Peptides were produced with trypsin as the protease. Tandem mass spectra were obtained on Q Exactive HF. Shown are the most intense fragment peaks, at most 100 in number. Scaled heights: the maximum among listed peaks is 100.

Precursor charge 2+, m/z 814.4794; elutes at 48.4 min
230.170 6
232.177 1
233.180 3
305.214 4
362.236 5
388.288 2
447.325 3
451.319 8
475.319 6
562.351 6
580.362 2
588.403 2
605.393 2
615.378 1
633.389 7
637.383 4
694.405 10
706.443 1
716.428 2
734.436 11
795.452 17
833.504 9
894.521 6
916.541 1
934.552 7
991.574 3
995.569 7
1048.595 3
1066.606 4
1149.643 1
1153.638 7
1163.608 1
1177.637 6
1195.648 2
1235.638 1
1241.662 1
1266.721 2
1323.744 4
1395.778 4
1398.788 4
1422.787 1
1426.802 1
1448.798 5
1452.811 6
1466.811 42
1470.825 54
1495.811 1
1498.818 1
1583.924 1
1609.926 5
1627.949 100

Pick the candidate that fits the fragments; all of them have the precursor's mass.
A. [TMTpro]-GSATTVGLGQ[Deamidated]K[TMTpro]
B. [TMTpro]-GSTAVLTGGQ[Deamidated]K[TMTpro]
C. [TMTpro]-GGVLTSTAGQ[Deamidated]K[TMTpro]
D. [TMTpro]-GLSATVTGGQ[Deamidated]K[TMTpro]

Answer: D, [TMTpro]-GLSATVTGGQ[Deamidated]K[TMTpro].

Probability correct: 0.99
Explained peaks:
* 451.319 = y1
* 580.362 = y2
* 637.383 = y3
* 694.405 = y4
* 795.452 = y5
* 894.521 = y6
* 995.569 = y7
* 1066.606 = y8
* 1153.638 = y9
* 1266.721 = y10
* 362.236 = b1
* 475.319 = b2
* 562.351 = b3
* 633.389 = b4
* 734.436 = b5
* 833.504 = b6
* 934.552 = b7
* 991.574 = b8
* 1048.595 = b9
* 1177.637 = b10
* 615.378 = b4-H2O
* 716.428 = b5-H2O
* 916.541 = b7-H2O
* 447.325 = a2
* 605.393 = a4
* 706.443 = a5
* 1149.643 = a10
* 1627.949 = parent
* 305.214 = tag ion